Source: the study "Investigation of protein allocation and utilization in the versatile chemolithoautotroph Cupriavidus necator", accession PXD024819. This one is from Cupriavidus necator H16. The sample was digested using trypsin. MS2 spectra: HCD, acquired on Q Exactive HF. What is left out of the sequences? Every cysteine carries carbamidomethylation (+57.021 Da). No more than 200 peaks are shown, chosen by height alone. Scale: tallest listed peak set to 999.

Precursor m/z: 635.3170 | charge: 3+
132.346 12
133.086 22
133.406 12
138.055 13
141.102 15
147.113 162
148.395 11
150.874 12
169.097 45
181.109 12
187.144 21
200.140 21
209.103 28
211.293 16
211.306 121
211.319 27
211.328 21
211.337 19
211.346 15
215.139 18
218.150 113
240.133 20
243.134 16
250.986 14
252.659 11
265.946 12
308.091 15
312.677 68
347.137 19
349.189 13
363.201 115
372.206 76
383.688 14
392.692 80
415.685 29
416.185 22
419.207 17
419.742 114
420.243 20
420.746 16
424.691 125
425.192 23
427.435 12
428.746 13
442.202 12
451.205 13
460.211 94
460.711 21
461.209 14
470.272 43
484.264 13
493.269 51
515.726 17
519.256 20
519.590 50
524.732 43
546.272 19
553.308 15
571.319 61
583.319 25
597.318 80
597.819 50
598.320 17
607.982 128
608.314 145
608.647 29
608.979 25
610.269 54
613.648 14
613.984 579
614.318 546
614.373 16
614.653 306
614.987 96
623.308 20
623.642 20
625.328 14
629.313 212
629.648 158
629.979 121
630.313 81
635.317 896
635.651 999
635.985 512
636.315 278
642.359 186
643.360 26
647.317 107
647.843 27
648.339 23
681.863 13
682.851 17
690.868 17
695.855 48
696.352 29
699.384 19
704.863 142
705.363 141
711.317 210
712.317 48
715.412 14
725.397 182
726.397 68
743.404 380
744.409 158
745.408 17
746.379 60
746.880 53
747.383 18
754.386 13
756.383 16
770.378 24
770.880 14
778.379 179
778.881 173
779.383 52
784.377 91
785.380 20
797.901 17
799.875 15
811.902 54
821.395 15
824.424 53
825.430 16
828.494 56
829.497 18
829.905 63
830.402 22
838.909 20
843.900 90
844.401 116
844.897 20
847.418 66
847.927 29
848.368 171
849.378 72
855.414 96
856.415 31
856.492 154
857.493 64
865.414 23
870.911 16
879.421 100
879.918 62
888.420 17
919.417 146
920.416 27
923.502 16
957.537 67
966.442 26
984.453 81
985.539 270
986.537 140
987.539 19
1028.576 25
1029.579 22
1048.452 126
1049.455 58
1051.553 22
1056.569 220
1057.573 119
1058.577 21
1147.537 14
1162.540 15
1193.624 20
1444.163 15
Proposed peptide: RALETATIEAHTNMM[Oxidation]AK
P(correct): 55%
Other candidates: RALETATIEAHTNM[Oxidation]MAK 45%
Positional isomers that this scan does not fully resolve.
Protein: ABC transporter substrate-binding protein (H16_A3688, Q0K5H6) | Residues: 280-296 | Species: Cupriavidus necator | Neutral mass: 1902.929 Da
Peak annotations for the first candidate: 147.113 is y(1), 218.150 is y(2), 610.269 is y(5), 711.317 is y(6), 848.368 is y(7), 424.691 is y(7)(2+), 919.417 is y(8), 460.211 is y(8)(2+), 1048.452 is y(9), 524.732 is y(9)(2+), 838.909 is y(15)(2+), 470.272 is b(4), 571.319 is b(5), 642.359 is b(6), 743.404 is b(7), 372.206 is b(7)(2+), 856.492 is b(8), 428.746 is b(8)(2+), 985.539 is b(9), 493.269 is b(9)(2+), 1056.569 is b(10), 1193.624 is b(11), 597.318 is b(11)(2+), 647.843 is b(12)(2+), 704.863 is b(13)(2+), 770.378 is b(14)(2+), 843.900 is b(15)(2+), 879.421 is b(16)(2+), 200.140 is y(2)-H2O, 546.272 is y(5)-CH4SO, 647.317 is y(6)-CH4SO, 784.377 is y(7)-CH4SO, 392.692 is y(7)-CH4SO(2+), 415.685 is y(7)-H2O(2+), 855.414 is y(8)-CH4SO, 451.205 is y(8)-H2O(2+), 984.453 is y(9)-CH4SO, 515.726 is y(9)-H2O(2+), 829.905 is y(15)-H2O(2+), 865.414 is y(16)-H2O(2+), 553.308 is b(5)-H2O, 625.328 is b(6)-NH3, 312.677 is b(6)-H2O(2+), 725.397 is b(7)-H2O, 363.201 is b(7)-H2O(2+), 419.742 is b(8)-H2O(2+), 484.264 is b(9)-H2O(2+), 695.855 is b(13)-H2O(2+), 870.911 is b(16)-NH3(2+), 715.412 is a(7), 828.494 is a(8), 957.537 is a(9), 1028.576 is a(10), 613.984 is precursor-CH4SO(3+), 629.313 is precursor-H2O(3+), 635.317 is precursor(3+), 181.109 is AH-CO internal, 187.144 is TI-CO internal, 209.103 is AH internal, 215.139 is TI internal, 243.134 is LE internal, 347.137 is TNM internal, 416.185 is y(7)-H2O(2+) iso1, 420.243 is b(8)-H2O(2+) iso1, 420.746 is b(8)-H2O(2+) iso2, 425.192 is y(7)(2+) iso1, 460.711 is y(8)(2+) iso1, 461.209 is y(8)(2+) iso2, 597.819 is b(11)(2+) iso1, 598.320 is b(11)(2+) iso2, 614.318 is precursor-CH4SO(3+) iso1, 614.653 is precursor-CH4SO(3+) iso2, 614.987 is precursor-CH4SO(3+) iso3, 629.648 is precursor-H2O(3+) iso1, 629.979 is precursor-H2O(3+) iso2, 630.313 is precursor-H2O(3+) iso3, 635.651 is precursor(3+) iso1, 635.985 is precursor(3+) iso2, 636.315 is precursor(3+) iso3, 643.360 is b(6) iso1, 648.339 is b(12)(2+) iso1, 696.352 is b(13)-H2O(2+) iso1, 705.363 is b(13)(2+) iso1, 712.317 is y(6) iso1, 726.397 is b(7)-H2O iso1, 744.409 is b(7) iso1, 745.408 is b(7) iso2, 770.880 is b(14)(2+) iso1, 785.380 is y(7)-CH4SO iso1, 829.497 is a(8) iso1, 830.402 is y(15)-H2O(2+) iso1, 844.401 is b(15)(2+) iso1, 844.897 is b(15)(2+) iso2, 849.378 is y(7) iso1, 856.415 is y(8)-CH4SO iso1, 857.493 is b(8) iso1, 879.918 is b(16)(2+) iso1, 920.416 is y(8) iso1, 986.537 is b(9) iso1, 987.539 is b(9) iso2, 1029.579 is a(10) iso1, 1049.455 is y(9) iso1, 1057.573 is b(10) iso1, 1058.577 is b(10) iso2